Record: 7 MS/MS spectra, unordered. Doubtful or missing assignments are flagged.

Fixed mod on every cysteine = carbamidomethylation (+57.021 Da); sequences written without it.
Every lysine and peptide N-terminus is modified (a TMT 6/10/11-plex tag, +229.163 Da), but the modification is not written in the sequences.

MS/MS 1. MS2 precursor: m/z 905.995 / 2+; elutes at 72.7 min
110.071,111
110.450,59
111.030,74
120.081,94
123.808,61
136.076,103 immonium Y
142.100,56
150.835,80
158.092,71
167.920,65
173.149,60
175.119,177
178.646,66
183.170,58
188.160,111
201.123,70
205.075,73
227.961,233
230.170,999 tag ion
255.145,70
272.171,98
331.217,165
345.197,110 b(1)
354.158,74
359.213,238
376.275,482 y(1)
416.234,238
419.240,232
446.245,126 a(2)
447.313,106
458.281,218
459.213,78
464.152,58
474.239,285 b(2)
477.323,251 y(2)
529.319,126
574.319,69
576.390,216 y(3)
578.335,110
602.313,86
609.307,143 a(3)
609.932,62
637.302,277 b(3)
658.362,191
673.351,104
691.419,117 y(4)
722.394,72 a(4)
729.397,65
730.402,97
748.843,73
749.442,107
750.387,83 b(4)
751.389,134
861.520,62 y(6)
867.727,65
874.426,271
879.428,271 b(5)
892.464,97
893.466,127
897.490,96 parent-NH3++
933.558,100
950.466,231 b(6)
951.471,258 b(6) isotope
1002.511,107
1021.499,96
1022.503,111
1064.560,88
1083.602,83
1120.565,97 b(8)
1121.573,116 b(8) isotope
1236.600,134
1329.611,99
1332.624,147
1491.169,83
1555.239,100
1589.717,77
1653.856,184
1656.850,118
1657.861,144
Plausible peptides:
#1 DEYLEAIGDVTK (confidence 0.99)
PTMs: only the fixed ones; Monoisotopic mass: 1809.9766 Da; Backbone bonds with an ion: 10 of 11; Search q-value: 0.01

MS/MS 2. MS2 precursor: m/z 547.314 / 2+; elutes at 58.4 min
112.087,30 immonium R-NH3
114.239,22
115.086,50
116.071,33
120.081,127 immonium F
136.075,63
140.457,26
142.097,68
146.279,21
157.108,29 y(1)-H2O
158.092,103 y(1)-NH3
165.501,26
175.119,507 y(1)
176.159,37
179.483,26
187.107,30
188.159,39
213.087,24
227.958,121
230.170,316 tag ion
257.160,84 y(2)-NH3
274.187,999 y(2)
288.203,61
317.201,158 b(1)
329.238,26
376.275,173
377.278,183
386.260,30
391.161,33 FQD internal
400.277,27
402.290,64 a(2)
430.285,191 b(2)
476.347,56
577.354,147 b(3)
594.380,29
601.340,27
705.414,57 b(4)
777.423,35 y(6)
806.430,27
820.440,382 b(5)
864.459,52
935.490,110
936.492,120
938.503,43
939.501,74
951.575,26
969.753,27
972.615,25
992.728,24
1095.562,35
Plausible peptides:
#1 SIFQDVR (confidence 0.85)
PTMs: only the fixed ones; Monoisotopic mass: 1092.6130 Da; Backbone bonds with an ion: 6 of 6; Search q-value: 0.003

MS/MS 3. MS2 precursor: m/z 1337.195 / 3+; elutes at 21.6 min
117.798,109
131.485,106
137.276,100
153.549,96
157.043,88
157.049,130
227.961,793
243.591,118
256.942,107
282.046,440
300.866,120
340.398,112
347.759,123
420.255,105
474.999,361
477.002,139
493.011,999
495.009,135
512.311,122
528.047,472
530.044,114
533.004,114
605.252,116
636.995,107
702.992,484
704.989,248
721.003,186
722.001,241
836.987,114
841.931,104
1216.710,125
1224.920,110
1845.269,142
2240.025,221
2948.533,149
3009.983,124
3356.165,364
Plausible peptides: no reliable match

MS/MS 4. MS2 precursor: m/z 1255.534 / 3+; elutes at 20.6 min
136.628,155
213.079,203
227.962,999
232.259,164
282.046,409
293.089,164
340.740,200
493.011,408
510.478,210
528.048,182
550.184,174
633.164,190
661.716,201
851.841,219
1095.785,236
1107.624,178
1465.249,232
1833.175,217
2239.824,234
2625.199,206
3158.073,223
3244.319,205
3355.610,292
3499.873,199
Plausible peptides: none found

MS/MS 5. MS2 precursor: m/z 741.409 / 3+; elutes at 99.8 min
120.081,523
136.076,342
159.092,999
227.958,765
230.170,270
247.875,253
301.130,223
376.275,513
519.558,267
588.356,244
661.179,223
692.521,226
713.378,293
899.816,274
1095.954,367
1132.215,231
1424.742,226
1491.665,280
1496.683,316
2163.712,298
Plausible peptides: unassigned

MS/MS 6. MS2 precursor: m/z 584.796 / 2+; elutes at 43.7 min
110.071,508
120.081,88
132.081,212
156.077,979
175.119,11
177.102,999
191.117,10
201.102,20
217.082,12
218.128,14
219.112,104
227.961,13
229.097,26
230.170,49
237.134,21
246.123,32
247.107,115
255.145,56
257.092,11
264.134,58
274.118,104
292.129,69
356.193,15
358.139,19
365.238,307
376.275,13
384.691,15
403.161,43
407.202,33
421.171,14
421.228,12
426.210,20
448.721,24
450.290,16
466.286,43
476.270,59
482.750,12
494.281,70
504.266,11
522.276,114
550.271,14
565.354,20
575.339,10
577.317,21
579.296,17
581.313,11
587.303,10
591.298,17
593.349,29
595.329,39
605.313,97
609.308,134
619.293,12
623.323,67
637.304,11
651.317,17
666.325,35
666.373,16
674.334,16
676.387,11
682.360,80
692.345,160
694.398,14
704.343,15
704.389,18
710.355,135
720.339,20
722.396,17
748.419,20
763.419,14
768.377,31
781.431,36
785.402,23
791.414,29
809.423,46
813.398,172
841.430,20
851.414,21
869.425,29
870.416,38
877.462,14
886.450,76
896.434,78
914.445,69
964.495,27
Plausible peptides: no reliable match

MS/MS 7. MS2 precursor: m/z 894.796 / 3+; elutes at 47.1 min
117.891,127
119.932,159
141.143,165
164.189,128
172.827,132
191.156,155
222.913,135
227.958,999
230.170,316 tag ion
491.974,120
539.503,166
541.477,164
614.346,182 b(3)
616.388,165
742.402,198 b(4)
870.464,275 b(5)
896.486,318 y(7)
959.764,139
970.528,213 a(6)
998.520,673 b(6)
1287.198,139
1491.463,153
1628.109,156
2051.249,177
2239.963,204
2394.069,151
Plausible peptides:
#1 QQQQQQPAEQSYISSSTSAK (confidence 0.90)
PTMs: only the fixed ones; Monoisotopic mass: 2681.3662 Da; Backbone bonds with an ion: 5 of 19; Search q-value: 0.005

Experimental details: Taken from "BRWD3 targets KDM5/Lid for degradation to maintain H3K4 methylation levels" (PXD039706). organism=Drosophila melanogaster. Recorded for this sample: material: embryos; time: 18-24 h after egg laying; extract: anti-HA immunoprecipitation; mixed conditions: BRWD3-HA IP and Oregon-R control IP, 3 replicates each. The proteins were cleaved with trypsin. Instrument and fragmentation method: Orbitrap Fusion, HCD.